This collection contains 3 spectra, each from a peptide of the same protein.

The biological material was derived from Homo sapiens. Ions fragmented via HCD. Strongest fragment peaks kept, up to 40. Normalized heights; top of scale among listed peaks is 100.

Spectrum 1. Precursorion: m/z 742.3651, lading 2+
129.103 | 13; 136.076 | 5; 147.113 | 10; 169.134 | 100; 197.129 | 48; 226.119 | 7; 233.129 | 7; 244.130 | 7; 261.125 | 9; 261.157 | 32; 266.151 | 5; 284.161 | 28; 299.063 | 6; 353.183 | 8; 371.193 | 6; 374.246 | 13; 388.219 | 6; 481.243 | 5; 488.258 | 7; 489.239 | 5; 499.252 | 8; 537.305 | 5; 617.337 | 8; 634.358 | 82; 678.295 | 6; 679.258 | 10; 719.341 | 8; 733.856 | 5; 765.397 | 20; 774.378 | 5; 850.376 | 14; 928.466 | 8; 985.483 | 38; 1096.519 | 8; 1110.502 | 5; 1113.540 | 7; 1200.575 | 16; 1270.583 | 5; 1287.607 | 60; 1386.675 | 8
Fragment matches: 147.113: y1 | 261.157: y2 | 537.305: y4 | 634.358: y5 | 765.397: y6 | 928.466: y7 | 985.483: y8 | 1113.540: y9 | 1200.575: y10 | 1287.607: y11 | 1386.675: y12 | 197.129: b2 | 284.161: b3 | 371.193: b4 | 499.252: b5 | 719.341: b7 | 850.376: b8 | 1110.502: b10 | 129.103: y1-H2O | 244.130: y2-NH3 | 617.337: y5-NH3 | 1096.519: y9-NH3 | 1270.583: y11-NH3 | 266.151: b3-H2O | 353.183: b4-H2O | 481.243: b5-H2O | 169.134: a2 | 733.856: precursor-NH3(2+) | 233.129: PY-CO internal | 261.125: PY internal | 136.076: imm(Y)
Leading candidate: PVSSQGYMPYLNK, probability 99%

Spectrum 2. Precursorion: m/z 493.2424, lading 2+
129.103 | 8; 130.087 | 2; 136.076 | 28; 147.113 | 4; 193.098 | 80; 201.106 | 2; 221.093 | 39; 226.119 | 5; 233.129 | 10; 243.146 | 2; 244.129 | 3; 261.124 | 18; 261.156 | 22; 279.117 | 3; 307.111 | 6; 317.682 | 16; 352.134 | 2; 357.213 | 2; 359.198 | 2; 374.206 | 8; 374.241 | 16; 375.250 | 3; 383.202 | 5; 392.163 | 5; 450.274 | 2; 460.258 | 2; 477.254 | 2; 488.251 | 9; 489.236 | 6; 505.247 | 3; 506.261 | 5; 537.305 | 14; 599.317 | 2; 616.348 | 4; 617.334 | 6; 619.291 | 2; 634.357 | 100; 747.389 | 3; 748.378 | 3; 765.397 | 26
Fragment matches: 147.113: y1 | 261.156: y2 | 374.241: y3 | 537.305: y4 | 634.357: y5 | 317.682: y5(2+) | 765.397: y6 | 383.202: y6(2+) | 221.093: b2 | 352.134: b3 | 129.103: y1-H2O | 130.087: y1-NH3 | 243.146: y2-H2O | 244.129: y2-NH3 | 357.213: y3-NH3 | 617.334: y5-NH3 | 748.378: y6-NH3 | 193.098: a2 | 233.129: PY-CO internal | 261.124: PY internal | 374.206: PYL internal | 392.163: YMP internal | 488.251: PYLN internal | 505.247: MPYL internal | 136.076: imm(Y)
Leading candidate: GYMPYLNK, probability 99%

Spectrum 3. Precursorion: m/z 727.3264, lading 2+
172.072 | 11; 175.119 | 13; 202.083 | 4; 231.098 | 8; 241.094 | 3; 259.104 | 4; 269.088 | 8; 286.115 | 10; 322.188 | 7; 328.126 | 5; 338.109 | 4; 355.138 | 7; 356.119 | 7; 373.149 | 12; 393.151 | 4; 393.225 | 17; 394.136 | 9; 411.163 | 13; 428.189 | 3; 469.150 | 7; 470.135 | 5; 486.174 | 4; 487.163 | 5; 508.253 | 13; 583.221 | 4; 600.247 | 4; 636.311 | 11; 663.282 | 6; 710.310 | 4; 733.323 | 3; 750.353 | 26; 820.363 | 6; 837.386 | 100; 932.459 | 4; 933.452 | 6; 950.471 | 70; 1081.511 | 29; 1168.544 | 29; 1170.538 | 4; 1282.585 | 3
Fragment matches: 175.119: y1 | 322.188: y2 | 393.225: y3 | 508.253: y4 | 636.311: y5 | 750.353: y6 | 837.386: y7 | 950.471: y8 | 1081.511: y9 | 1168.544: y10 | 1282.585: y11 | 172.072: b2 | 286.115: b3 | 373.149: b4 | 733.323: y6-NH3 | 820.363: y7-NH3 | 932.459: y8-H2O | 933.452: y8-NH3 | 269.088: b3-NH3 | 355.138: b4-H2O | 356.119: b4-NH3 | 486.174: b5-H2O | 487.163: b5-NH3 | 600.247: b6-NH3 | 202.083: NS internal | 241.094: GNS-H2O internal | 259.104: GNS internal
Leading candidate: NGNSMLSNQDAFR, probability 99%

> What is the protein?
Differentially expressed in FDCP 6 homolog (DEF6, Q9H4E7).

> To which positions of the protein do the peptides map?
PVSSQGYMPYLNK (62-74), GYMPYLNK (67-74), NGNSMLSNQDAFR (108-120).

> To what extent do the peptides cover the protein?
26 of 631 residues (4%).